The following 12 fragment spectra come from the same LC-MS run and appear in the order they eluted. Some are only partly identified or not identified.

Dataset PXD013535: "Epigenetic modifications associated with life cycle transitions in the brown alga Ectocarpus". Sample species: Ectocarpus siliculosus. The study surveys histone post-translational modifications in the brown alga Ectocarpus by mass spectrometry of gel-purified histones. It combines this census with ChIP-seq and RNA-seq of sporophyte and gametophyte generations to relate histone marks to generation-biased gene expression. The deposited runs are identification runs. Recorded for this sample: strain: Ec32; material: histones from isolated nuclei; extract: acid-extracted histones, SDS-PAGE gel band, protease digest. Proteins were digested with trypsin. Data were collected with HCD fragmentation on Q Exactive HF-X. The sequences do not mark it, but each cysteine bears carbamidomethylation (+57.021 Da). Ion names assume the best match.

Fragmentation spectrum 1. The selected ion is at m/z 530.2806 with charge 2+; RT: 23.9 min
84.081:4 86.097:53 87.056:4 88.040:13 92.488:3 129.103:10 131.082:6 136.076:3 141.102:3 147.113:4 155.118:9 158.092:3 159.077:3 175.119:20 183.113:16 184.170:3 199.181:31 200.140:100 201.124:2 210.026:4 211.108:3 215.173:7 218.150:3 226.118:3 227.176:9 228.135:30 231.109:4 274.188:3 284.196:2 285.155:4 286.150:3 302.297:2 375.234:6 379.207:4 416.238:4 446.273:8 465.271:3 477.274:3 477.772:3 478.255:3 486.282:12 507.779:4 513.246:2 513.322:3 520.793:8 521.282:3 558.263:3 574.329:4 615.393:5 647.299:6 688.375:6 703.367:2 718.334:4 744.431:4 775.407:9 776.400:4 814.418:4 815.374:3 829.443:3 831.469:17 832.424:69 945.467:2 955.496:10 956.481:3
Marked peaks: 86.097: L/I immonium | 87.056: a1 | 158.092: y1-NH3 | 175.119: y1 | 183.113: int(TV-H2O) | 200.140: a2 | 201.124: int(TV) | 211.108: b2-NH3 | 228.135: b2 | 274.188: y2 | 285.155: b3 | 375.234: y3 | 446.273: y4 | 574.329: y5 | 688.375: y6 | 775.407: y7 | 814.418: y8-H2O | 832.424: y8
Best candidate: NLGSNQATVR
Est. probability: 99%
Cleavages seen: 8 of 9
Precursor neutral mass: 1058.547 Da
Residues the ladder does not order: N1-L2

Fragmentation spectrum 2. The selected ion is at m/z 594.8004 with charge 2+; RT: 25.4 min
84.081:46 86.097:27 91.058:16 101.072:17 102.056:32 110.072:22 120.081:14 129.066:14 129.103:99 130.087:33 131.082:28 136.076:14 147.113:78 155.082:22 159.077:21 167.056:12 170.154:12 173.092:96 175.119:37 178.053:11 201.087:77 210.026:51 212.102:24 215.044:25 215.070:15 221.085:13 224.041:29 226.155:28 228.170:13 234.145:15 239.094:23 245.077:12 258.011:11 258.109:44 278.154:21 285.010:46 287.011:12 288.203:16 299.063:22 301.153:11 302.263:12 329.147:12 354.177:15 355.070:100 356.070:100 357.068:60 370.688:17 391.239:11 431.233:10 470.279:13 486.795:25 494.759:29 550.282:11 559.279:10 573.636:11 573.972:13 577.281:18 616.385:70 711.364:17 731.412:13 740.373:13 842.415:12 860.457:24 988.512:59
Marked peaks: 84.081: K-NH3 immonium | 86.097: L/I immonium | 102.056: E immonium | 129.103: y1-H2O | 130.087: y1-NH3 | 147.113: y1 | 173.092: a2 | 201.087: b2 | 258.109: b3 | 278.154: y2 | 301.153: a4 | 329.147: b4 | 391.239: y3 | 470.279: int(PKIM) | 494.759: y9^2 | 550.282: y10-H2O^2 | 559.279: y10^2 | 616.385: y5 | 731.412: y6 | 860.457: y7 | 988.512: y9
Best candidate: AEGAEDPKIMK
Est. probability: 99%
Cleavages seen: 9 of 10
Precursor neutral mass: 1187.586 Da
Residues the ladder does not order: P7-K8

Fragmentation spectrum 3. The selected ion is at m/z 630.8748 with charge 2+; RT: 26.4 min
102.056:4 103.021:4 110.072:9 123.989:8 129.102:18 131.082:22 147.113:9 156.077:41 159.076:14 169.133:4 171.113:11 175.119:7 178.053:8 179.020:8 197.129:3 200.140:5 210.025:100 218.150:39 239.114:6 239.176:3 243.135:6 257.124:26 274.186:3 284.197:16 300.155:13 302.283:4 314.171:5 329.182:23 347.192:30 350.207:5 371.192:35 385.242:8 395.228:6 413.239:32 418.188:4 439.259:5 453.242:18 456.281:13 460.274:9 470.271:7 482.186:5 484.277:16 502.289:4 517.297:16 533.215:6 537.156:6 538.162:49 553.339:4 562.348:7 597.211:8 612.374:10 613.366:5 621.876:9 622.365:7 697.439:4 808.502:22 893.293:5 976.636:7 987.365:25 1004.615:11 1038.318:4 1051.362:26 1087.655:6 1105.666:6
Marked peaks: 102.056: E immonium | 110.072: H immonium | 156.077: y1 | 239.114: y2-H2O | 257.124: y2 | 453.242: y4 | 470.271: b4 | 553.339: b10^2 | 622.365: p-NH3^2 | 808.502: b7 | 1004.615: b9 | 1087.655: b10-H2O | 1105.666: b10
Best candidate: IRAEPLKPVTH
Est. probability: 90%
Cleavages seen: 4 of 10
Precursor neutral mass: 1259.735 Da
Residues the ladder does not order: I1-E4, P5-K7, P8-V9

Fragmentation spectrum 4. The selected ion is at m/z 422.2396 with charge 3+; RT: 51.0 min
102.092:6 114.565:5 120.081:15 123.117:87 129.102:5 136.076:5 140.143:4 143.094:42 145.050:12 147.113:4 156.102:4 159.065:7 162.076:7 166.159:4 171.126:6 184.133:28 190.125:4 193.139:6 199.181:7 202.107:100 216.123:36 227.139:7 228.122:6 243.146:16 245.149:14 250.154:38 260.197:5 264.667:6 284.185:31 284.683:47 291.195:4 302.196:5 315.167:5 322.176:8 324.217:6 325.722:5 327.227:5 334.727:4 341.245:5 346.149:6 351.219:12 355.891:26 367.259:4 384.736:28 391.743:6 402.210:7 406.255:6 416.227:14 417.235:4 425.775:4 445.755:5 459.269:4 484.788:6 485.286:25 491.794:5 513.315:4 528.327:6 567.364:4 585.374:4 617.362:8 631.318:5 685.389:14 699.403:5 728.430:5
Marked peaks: 120.081: F immonium | 129.102: y1-H2O | 136.076: Y immonium | 147.113: y1 | 260.197: y2 | 445.755: b8^2 | 513.315: y4-H2O
Best candidate: GGFIPVYRDIK
Est. probability: 90%
Cleavages seen: 3 of 10
Precursor neutral mass: 1263.697 Da
Residues the ladder does not order: G1-R8

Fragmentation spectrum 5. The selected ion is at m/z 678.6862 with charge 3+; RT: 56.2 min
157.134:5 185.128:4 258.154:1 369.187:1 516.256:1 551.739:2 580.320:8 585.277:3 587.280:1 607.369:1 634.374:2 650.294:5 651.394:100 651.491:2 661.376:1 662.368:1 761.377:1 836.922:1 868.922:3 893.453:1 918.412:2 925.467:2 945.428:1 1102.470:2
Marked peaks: 157.134: a2 | 185.128: b2 | 761.377: y13^2 | 836.922: y15-CH4SO^2 | 868.922: y15^2 | 925.467: y16^2
Best candidate: ALLSQEEKLEQAM[Oxidation]ASLEK
Est. probability: 60%
Precursor neutral mass: 2033.037 Da

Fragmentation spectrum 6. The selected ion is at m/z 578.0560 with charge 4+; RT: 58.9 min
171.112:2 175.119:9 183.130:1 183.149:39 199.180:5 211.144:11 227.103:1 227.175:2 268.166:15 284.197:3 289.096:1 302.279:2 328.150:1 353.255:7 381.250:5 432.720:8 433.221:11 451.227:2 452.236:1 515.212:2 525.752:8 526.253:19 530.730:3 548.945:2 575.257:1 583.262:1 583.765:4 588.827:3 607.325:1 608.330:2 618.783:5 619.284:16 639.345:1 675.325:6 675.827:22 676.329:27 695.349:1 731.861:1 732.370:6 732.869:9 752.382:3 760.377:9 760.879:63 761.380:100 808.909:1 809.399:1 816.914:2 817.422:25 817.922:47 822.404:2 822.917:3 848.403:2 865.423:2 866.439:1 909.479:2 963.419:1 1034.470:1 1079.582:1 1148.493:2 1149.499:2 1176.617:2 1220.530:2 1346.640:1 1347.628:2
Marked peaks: 199.180: a2 | 227.175: b2 | 452.236: b7^2 | 588.827: y10^2 | 639.345: y11^2 | 695.349: y12-NH3^2 | 752.382: y13^2 | 909.479: y7 | 1079.582: y9
Best candidate: LLCQKYPETPGLAVKDYWK
Est. probability: 90%
Cleavages seen: 7 of 18
Precursor neutral mass: 2308.195 Da
Residues the ladder does not order: C3-Y6, G11-L12, A13-K19

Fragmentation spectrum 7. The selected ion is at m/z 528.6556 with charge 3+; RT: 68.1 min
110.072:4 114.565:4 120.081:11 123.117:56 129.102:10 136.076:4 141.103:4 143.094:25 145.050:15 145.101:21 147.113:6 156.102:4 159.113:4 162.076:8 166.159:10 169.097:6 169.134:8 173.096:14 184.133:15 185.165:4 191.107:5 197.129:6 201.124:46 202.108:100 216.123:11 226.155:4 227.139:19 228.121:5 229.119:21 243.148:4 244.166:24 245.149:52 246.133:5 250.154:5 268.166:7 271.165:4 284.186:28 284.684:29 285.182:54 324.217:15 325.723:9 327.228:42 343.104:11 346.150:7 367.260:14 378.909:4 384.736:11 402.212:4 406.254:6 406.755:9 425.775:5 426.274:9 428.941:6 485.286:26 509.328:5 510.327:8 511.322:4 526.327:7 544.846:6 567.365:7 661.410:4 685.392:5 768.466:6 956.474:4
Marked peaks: 110.072: H immonium | 129.102: y1-H2O | 147.113: y1 | 201.124: a2 | 226.155: y2-H2O | 227.139: y2-NH3 | 229.119: b2 | 244.166: y2 | 428.941: y12^3 | 509.328: y9^2 | 544.846: y10^2
Best candidate: DIAPVAPTHVLIIPK
Est. probability: 90%
Cleavages seen: 6 of 14
Precursor neutral mass: 1582.945 Da
Residues the ladder does not order: D1-I2, P4-V5, P7-I13

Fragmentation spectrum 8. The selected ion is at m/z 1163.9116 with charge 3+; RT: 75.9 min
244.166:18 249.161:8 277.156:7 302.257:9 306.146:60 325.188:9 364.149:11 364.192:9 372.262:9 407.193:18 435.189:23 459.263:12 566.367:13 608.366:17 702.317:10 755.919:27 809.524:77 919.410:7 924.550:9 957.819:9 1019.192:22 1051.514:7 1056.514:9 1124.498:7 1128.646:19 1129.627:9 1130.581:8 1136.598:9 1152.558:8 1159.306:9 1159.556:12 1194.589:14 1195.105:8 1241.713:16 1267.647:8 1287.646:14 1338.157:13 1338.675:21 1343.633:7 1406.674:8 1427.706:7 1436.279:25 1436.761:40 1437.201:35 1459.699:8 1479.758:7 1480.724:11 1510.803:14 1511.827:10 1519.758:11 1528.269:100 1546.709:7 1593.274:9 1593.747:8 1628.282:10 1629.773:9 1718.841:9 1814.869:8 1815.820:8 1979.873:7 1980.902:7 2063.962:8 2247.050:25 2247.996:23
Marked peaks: 244.166: y2 | 306.146: b3 | 325.188: int(PLN) | 364.149: int(YAE) | 372.262: y3 | 407.193: a4 | 435.189: b4 | 566.367: int(PLNLK) | 755.919: y14^2 | 809.524: y7 | 924.550: y8 | 1128.646: y10 | 1241.713: y11 | 1287.646: y24^2 | 1338.157: y25^2 | 1427.706: y27-NH3^2 | 1479.758: y28^2 | 1510.803: y14 | 1519.758: y29-NH3^2 | 1528.269: y29^2 | 1628.282: y31^2 | 1979.873: b19
Best candidate: AYAEPSPVTGEGGLRDEYSPGDLGFDPLNLKPK
Est. probability: 90%
Cleavages seen: 13 of 32
Precursor neutral mass: 3488.713 Da
Residues the ladder does not order: A1-Y2, S6-V8, G10-S19, P20-D22, G24-F25, P27-L30, P32-K33

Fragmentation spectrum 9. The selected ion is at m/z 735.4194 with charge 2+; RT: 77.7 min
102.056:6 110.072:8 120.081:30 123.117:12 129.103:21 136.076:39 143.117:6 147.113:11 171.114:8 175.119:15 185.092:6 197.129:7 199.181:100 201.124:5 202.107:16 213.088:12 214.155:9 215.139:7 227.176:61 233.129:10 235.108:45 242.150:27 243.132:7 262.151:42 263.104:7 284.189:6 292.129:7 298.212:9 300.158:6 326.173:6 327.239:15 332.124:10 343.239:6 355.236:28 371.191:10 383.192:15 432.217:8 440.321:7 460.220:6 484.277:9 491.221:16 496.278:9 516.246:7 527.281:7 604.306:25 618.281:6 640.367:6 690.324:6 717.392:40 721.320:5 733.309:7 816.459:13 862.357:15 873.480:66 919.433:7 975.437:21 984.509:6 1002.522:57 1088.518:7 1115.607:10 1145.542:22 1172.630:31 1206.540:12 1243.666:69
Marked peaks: 102.056: E immonium | 143.117: int(GL-CO) | 171.114: int(GL) | 175.119: y1 | 199.181: a2 | 227.176: b2 | 242.150: int(IAG) | 262.151: y2 | 298.212: b3 | 300.158: int(GLE) | 327.239: a4 | 355.236: b4 | 371.191: int(AGLE) | 491.221: y4 | 604.306: y5 | 717.392: y6 | 816.459: y7 | 873.480: y8 | 984.509: y9-H2O | 1002.522: y9 | 1115.607: y10 | 1172.630: y11 | 1243.666: y12
Best candidate: IIAGLEGVLLNDSR
Est. probability: 99%
Cleavages seen: 11 of 13
Precursor neutral mass: 1468.824 Da
Residues the ladder does not order: N11-D12

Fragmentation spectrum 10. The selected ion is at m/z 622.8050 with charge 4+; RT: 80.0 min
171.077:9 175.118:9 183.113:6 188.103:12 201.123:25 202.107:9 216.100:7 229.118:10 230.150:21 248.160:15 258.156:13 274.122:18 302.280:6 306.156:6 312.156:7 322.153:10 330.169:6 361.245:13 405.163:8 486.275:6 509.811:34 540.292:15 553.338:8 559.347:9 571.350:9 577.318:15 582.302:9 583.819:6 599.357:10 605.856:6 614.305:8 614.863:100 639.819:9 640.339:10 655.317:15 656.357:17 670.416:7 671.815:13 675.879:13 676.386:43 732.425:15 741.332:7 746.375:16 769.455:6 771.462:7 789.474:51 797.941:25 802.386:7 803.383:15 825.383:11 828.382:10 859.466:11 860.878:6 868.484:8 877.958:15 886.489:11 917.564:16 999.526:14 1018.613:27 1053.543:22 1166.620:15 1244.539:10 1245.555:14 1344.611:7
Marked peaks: 175.118: y1 | 258.156: y2-CH4SO | 322.153: y2 | 486.275: b4 | 582.302: y9-CH4SO^2 | 599.357: b5 | 614.305: y9^2 | 639.819: y10-CH4SO^2 | 671.815: y10^2 | 769.455: b7 | 802.386: y6-H2O | 803.383: y6-NH3 | 999.526: b9
Best candidate: TDRLIGLDDFDYMLLNRDM[Oxidation]R
Est. probability: 85%
Alternatives: TDRLIGLDDFDYM[Oxidation]LLNRDMR (confidence 5%)
Positional isomers that this scan does not fully resolve.
Cleavages seen: 8 of 19
Precursor neutral mass: 2487.191 Da
Residues the ladder does not order: T1-L4, G6-L7, Y12-D18

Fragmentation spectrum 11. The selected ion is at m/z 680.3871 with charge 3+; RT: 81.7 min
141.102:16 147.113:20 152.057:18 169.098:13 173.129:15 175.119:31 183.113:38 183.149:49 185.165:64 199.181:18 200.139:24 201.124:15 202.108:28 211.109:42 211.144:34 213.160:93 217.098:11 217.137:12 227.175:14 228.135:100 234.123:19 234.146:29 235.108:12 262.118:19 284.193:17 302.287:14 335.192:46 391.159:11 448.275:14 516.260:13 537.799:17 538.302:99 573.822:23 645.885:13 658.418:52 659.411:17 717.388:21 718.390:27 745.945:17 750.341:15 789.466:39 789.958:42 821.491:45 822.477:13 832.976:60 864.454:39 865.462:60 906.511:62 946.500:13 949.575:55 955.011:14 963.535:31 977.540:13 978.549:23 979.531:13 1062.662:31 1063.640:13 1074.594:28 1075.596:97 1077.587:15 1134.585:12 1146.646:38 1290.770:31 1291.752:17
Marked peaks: 147.113: y1 | 200.139: a2 | 211.109: b2-NH3 | 228.135: b2 | 234.146: y2 | 335.192: y3 | 448.275: y4 | 645.885: y11^2 | 658.418: y6 | 745.945: y13^2 | 789.466: y14^2 | 821.491: y7 | 832.976: y15^2 | 906.511: y16^2 | 949.575: y8 | 955.011: y17-NH3^2 | 963.535: y17^2 | 1062.662: y9 | 1290.770: y11
Best candidate: INFSSSIDLIKYPLITSK
Est. probability: 99%
Cleavages seen: 14 of 17
Precursor neutral mass: 2038.139 Da
Residues the ladder does not order: S6-I7, D8-L9, P13-L14
Probably mixed in: VLAPLFNTLVDR [z=2] - 175.119: y1 | 213.160: b2 | 717.388: y6 | 864.454: y7 | 977.540: y8 | 1074.594: y9

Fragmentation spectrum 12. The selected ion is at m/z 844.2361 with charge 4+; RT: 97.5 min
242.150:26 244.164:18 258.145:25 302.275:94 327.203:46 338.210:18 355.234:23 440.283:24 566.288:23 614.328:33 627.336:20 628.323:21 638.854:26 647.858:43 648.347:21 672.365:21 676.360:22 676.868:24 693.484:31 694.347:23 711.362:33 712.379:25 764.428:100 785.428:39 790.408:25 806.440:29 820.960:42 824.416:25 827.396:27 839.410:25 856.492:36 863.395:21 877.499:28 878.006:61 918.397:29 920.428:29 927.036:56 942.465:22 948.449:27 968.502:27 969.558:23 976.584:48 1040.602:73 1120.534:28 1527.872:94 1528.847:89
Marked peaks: 242.150: b2 | 258.145: int(LSG) | 327.203: int(LNV) | 338.210: b3-NH3 | 355.234: b3 | 566.288: b6-NH3 | 672.365: int(PEGFKL) | 694.347: b7-NH3 | 711.362: b7 | 764.428: y14^2 | 806.440: b8-H2O | 820.960: y15^2 | 856.492: y8 | 877.499: y16^2 | 927.036: y17^2 | 968.502: b10 | 969.558: y9 | 976.584: y18^2 | 1040.602: y20^2 | 1527.872: y14
Best candidate: QILGNGQLSGLNVGAVVILPEGFKLAPNNLISK
Est. probability: 90%
Cleavages seen: 12 of 32
Precursor neutral mass: 3372.915 Da
Residues the ladder does not order: Q1-I2, G4-Q7, L8-G10, L11-V13, G14-A15, P20-K24, A26-K33